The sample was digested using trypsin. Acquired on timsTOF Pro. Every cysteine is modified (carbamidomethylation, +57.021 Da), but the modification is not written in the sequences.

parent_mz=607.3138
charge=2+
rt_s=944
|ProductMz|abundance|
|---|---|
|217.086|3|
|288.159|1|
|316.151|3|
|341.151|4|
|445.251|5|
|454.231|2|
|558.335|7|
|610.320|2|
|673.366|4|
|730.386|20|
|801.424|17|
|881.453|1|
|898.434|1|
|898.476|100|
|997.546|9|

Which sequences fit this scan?
TDVPAGDIGVGGR
Confidence: very strong

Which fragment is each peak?
217.086	b2
288.159	a3
316.151	b3
445.251	y5
454.231	internal PAGDI
558.335	y6
673.366	y7
730.386	y8
801.424	y9
881.453	y10-NH3
898.476	y10
997.546	y11

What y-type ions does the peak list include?
y5, y6, y7, y8, y9, y10 and y11.